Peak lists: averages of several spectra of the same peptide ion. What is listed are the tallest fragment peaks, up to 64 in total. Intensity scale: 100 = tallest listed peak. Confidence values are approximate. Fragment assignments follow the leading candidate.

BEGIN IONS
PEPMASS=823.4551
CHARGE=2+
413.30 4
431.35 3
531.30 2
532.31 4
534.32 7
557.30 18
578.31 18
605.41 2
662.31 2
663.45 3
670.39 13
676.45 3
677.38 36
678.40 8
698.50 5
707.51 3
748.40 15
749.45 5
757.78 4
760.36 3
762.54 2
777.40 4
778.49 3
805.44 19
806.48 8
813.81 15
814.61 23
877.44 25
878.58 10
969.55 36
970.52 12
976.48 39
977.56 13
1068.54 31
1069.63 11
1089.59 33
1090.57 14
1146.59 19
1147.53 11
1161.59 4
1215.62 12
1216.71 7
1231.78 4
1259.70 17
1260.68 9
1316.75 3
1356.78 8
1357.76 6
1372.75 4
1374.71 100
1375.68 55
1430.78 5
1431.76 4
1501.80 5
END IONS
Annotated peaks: 413.30 is b3-H2O, 431.35 is b3, 557.30 is y5, 578.31 is b4, 670.39 is y6, 677.38 is b5, 678.40 is b5 M+1, 748.40 is b6, 749.45 is b6 M+1, 814.61 is prec-H2O(2+), 877.44 is b7, 878.58 is b7 M+1, 969.55 is y9, 970.52 is y9 M+1, 976.48 is b8, 977.56 is b8 M+1, 1068.54 is y10, 1069.63 is y10 M+1, 1089.59 is b9, 1090.57 is b9 M+1, 1146.59 is b10, 1147.53 is b10 M+1, 1215.62 is y11, 1216.71 is y11 M+1, 1231.78 is a11, 1259.70 is b11, 1260.68 is b11 M+1, 1316.75 is y12, 1356.78 is b12-H2O, 1374.71 is b12, 1375.68 is b12 M+1, 1430.78 is y13, 1431.76 is y13 M+1
Top candidate: [+144.1021]-ANTFVAEVLGLDPR
Assignment confidence: 99%
Calculated monoisotopic mass: 1644.8957 Da; Intensity explained: 85%; Cleavages seen: 12 of 13; Protein: Malate dehydrogenase 2, peroxisomal (PMDH2, Q9ZP05); Organism: Arabidopsis thaliana

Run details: Organism(s): Arabidopsis thaliana. Ion dissociation was performed by CID. The fragment scans are low resolution (about ±0.5 m/z).